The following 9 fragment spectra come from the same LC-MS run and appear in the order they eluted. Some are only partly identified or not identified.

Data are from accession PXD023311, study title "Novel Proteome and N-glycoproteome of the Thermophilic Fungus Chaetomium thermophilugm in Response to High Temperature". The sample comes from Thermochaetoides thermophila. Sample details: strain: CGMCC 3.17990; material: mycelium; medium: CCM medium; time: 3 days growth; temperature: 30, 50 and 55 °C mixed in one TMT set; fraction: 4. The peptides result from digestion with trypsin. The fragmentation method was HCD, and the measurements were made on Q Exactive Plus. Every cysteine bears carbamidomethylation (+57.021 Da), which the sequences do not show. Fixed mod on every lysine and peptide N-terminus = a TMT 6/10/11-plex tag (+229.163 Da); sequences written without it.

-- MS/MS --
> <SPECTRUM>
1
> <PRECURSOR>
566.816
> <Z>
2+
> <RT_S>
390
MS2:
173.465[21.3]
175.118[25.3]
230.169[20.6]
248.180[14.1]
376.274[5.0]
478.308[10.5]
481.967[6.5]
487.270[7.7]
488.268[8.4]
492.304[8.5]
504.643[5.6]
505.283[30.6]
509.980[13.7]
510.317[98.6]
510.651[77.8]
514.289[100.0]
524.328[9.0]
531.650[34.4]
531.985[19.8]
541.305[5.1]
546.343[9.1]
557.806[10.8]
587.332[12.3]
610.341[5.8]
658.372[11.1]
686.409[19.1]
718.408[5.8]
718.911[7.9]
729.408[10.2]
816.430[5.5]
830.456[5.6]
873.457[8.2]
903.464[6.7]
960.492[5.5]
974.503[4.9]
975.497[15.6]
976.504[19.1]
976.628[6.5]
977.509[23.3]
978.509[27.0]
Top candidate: SGNVAATQR
Match probability: 0.90
Chemical formula: C43[13C]4H82N15[15N]O16
Theoretical neutral mass: 1131.6199 Da
Bonds covered: 7 of 8
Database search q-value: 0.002
From protein: Putative pre-mRNA splicing protein (CTHT_0001190, G0RZ02)
Organism: Chaetomium thermophilum
Order not fixed by the main ion series: G2-N3
Ion assignments:
- 175.118: y1
- 230.169: intact tag
- 488.268: b3
- 557.806: precursor-18(2+)
- 587.332: b4
- 658.372: b5
- 729.408: b6
- 816.430: y8
- 830.456: b7

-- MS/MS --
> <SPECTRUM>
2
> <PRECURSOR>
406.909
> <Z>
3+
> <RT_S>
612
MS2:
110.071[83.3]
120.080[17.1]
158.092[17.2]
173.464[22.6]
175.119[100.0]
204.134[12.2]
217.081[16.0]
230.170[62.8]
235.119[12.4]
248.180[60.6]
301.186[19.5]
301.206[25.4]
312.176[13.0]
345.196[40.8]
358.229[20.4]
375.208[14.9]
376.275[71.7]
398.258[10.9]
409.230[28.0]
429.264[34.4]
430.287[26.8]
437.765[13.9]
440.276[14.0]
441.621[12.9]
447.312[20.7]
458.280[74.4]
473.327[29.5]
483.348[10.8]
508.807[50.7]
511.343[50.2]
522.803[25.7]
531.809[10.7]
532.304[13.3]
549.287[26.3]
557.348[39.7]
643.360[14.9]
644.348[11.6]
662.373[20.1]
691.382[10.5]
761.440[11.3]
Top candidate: not identified

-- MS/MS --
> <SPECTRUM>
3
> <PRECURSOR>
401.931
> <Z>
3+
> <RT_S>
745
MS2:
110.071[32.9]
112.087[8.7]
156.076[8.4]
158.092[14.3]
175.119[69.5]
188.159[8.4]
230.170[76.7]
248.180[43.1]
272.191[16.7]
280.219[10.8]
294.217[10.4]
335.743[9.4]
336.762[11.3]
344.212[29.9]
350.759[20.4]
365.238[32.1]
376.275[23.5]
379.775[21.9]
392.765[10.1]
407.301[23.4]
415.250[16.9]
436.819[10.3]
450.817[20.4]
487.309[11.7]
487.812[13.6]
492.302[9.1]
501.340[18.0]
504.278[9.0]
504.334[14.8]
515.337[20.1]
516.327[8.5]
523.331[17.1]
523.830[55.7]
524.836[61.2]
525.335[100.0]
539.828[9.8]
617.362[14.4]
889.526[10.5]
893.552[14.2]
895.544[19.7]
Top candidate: no confident match

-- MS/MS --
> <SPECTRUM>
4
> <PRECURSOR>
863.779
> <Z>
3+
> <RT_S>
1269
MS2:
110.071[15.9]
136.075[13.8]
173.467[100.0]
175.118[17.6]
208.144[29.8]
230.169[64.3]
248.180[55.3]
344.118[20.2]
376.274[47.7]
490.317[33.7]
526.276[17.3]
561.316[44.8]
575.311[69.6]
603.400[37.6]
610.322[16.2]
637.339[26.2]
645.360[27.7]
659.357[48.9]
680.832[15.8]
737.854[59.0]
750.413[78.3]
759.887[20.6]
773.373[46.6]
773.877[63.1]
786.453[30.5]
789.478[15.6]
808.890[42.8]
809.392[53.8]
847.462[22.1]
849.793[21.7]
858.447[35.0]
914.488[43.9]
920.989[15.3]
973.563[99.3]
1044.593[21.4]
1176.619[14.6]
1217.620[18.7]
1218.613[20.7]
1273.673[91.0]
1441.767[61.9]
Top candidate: FRGEQPQCQNAAPSWLNK
Match probability: 0.98
Chemical formula: C108[13C]8H179N31[15N]2O32S
Theoretical neutral mass: 2588.3324 Da
Bonds covered: 9 of 17
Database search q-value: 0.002
From protein: 3-hydroxy-3-methylglutaryl coenzyme A reductase (CTHT_0055290, G0SBZ0)
Organism: Chaetomium thermophilum
Order not fixed by the main ion series: F1-Q5, P6-Q9, P13-S14
Ion assignments:
- 230.169: intact tag
- 376.274: y1
- 490.317: y2
- 603.400: y3
- 680.832: b9(2+)
- 737.854: b10(2+)
- 773.373: b11(2+)
- 773.877: b11(2+)+i
- 789.478: y4
- 808.890: b12(2+)
- 809.392: b12(2+)+i
- 847.462: b5
- 973.563: y6
- 1044.593: y7

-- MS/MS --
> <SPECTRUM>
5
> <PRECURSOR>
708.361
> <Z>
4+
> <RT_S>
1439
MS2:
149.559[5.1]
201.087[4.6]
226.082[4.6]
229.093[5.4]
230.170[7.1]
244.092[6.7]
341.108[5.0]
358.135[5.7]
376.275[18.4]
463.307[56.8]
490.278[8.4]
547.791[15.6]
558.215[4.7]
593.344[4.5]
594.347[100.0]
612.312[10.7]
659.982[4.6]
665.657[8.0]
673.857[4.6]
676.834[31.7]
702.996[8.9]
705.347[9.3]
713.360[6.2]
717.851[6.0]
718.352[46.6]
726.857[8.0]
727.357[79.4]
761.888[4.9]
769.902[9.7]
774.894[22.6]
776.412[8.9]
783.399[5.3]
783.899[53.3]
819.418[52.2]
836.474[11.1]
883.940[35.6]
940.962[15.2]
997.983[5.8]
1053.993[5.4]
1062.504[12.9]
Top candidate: unknown

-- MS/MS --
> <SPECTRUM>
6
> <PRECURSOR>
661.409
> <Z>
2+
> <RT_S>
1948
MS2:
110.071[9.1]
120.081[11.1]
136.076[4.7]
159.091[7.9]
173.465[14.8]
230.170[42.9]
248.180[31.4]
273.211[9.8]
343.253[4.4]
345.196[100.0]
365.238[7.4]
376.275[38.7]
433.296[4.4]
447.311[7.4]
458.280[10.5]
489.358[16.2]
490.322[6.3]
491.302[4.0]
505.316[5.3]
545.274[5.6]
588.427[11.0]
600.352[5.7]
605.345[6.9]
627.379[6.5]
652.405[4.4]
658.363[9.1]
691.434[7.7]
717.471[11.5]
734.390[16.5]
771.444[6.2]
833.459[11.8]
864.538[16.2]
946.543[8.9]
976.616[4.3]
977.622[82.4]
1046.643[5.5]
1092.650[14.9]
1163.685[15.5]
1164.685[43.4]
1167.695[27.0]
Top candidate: EFVEVIK
Match probability: 0.25
Other contenders: EVFEVIK - 0.10; something else - 0.65
Ion assignments, taking the likeliest candidate:
- 120.081: imm F
- 230.170: intact tag
- 376.275: y1
- 489.358: y2
- 588.427: y3
- 605.345: b3
- 652.405: precursor-18(2+)
- 717.471: y4
- 734.390: b4
- 833.459: b5
- 946.543: b6

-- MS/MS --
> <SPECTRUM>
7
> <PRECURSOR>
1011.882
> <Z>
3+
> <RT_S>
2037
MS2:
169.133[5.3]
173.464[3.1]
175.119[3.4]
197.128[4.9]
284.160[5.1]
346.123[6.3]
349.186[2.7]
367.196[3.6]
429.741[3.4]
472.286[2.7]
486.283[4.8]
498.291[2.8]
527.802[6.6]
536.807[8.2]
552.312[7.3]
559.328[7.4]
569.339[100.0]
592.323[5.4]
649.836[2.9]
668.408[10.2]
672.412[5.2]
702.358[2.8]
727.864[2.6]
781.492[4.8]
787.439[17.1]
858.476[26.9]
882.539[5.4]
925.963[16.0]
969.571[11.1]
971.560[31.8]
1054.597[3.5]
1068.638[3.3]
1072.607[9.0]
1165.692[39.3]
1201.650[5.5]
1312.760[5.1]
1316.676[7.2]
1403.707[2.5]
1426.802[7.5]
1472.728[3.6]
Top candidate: no confident match

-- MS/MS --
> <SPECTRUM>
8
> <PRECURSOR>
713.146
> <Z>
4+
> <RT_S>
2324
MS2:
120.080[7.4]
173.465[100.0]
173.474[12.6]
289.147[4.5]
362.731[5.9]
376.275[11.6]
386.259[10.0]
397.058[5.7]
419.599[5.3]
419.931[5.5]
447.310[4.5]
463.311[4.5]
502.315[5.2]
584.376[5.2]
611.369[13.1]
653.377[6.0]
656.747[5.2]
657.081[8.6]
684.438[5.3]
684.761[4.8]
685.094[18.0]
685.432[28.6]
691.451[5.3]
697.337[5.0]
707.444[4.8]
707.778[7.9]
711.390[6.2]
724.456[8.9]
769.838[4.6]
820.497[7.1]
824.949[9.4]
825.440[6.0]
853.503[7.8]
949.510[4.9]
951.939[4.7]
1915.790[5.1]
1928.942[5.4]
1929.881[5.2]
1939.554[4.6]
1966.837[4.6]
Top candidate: unassigned

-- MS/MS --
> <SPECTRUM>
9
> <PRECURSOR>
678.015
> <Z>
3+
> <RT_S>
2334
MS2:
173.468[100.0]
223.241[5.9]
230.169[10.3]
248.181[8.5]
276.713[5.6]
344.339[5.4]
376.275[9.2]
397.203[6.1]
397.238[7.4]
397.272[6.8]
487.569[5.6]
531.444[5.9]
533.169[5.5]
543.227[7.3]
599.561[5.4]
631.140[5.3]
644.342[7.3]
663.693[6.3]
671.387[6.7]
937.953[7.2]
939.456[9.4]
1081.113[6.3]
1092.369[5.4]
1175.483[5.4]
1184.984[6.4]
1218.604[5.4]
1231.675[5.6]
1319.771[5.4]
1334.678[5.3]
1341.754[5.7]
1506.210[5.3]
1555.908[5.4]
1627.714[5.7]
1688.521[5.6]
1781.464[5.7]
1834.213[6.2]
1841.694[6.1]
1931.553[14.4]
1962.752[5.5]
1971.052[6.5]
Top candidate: no reliable match